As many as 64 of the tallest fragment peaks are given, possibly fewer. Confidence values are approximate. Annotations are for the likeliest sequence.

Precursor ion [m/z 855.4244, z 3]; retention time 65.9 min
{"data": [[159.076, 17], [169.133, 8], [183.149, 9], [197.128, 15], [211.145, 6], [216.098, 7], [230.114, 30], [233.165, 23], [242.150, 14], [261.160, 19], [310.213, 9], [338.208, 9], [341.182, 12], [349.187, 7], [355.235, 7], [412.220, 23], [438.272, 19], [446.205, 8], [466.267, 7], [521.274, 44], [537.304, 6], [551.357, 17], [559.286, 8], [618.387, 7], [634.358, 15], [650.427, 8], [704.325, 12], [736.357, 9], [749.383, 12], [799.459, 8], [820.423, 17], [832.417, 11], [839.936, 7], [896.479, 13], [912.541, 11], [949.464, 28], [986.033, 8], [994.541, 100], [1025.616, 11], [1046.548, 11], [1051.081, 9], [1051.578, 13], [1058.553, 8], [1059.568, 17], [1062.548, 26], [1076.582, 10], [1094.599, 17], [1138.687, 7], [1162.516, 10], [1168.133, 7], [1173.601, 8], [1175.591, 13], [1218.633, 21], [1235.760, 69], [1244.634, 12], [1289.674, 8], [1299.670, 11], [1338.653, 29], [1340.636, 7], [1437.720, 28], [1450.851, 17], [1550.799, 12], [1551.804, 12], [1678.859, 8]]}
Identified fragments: b2 = 159.076, y4 = 521.274, y5 = 634.358, y6 = 749.383, y7 = 820.423, y8 = 949.464, y9 = 1062.548, b11 = 1162.516, y11 = 1218.633, y12 = 1289.674
Sequence: SAC[+71.0371]SLESNLEGLAGVLEADLPNYK
Chance of being right: 30%
Other candidates: anything else 70%
Observed mass: 2563.251 Da

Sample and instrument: The sample was prepared from Homo sapiens. The sample: strain: HEK-293T; material: cells; genotype: Flag-CDK4 overexpression; treatment: anti-Flag immunoprecipitation; time: 48 h after transfection; extract: Flag M2-agarose pull-down, SDS-PAGE. Digestion enzyme: trypsin. The spectra come from Orbitrap Fusion Lumos, and fragmentation was by HCD.